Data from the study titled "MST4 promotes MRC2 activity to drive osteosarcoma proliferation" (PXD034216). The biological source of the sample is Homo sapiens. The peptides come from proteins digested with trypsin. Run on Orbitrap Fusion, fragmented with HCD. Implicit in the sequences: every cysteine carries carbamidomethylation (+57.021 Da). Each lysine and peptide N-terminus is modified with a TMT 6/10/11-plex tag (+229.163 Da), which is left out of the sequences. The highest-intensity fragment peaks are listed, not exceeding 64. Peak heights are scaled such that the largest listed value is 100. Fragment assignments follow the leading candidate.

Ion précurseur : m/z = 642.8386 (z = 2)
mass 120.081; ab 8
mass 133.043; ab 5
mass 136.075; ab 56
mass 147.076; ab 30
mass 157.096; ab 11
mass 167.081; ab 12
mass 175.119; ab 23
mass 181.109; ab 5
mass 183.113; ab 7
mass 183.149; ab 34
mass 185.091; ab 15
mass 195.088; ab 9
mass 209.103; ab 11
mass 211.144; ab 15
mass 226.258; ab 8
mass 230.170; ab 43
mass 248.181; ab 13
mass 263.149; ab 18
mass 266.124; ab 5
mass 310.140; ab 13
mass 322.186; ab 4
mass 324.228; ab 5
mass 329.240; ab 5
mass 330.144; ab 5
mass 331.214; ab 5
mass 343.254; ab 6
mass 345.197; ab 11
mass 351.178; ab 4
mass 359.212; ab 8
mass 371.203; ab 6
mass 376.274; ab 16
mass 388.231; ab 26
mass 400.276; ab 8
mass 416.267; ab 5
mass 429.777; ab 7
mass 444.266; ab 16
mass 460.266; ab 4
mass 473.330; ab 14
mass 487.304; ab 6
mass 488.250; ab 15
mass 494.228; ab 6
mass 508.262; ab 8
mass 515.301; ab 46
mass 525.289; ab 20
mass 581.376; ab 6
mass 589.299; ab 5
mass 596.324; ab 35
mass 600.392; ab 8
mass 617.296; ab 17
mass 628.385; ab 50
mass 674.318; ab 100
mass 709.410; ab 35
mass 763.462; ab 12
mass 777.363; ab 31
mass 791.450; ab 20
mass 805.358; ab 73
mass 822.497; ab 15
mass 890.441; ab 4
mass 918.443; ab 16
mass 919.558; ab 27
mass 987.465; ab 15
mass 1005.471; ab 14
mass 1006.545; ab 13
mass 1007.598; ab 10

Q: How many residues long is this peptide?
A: Residues: 9.

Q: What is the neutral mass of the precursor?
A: From (m/z − 1.00728) × 2 we get 1283.663 Da.

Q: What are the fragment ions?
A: 147.076 y1+; 310.140 y2+; 494.228 y4+; 345.197 b1+; 444.266 b2+; 515.301 b3+; 628.385 b4+; 791.450 b5+; 416.267 a2+; 487.304 a3+; 600.392 a4+; 136.075 Y immonium; 230.170 cleaved tag

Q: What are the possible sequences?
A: DVALYPSYQ
Match confidence: secure, 99%

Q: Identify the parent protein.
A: Protein FAM83D (FAM83D, Q9H4H8), residues 577 to 585.

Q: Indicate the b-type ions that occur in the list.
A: b1, b2, b3, b4 and b5.

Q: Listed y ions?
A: y1, y2 and y4.